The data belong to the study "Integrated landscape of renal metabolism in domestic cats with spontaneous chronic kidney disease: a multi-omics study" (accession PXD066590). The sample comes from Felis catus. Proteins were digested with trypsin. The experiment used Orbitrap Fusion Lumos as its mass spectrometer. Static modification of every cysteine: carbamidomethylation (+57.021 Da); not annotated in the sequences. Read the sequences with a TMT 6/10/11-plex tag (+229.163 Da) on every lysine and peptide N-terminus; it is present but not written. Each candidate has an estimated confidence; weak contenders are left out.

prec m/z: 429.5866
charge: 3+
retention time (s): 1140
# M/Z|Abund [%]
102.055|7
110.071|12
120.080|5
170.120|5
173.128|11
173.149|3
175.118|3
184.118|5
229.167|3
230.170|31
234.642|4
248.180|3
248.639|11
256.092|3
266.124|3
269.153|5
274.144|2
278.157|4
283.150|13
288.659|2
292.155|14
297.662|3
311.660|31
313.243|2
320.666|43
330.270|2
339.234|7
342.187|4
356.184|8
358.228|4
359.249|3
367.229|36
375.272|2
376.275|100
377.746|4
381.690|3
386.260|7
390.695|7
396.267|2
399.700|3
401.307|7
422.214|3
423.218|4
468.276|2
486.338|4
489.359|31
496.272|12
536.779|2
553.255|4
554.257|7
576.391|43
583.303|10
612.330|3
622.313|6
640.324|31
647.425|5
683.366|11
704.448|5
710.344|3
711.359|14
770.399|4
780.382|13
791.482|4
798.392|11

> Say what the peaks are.
y1: 376.275
y2: 489.359
y3: 576.391
y4: 647.425
y5: 704.448
y6: 791.482
b1: 367.229
b1^2+: 184.118
b2: 496.272
b2^2+: 248.639
b3: 583.303
b3^2+: 292.155
b4: 640.324
b4^2+: 320.666
b5: 711.359
b5^2+: 356.184
b6: 798.392
b6^2+: 399.700
y1-NH3: 359.249
b3-H2O^2+: 283.150
b4-H2O: 622.313
b4-H2O^2+: 311.660
b6-H2O: 780.382
b6-H2O^2+: 390.695
a1: 339.234
a2: 468.276
a4: 612.330
a5: 683.366
a6: 770.399
Imm-E: 102.055
Imm-H: 110.071
tag ion: 230.170

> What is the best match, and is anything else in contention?
- HESGASIK [0.99]

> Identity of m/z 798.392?
m/z 798.392 is assigned as b6, that is, the first 6 residues (HESGAS), charge 1+.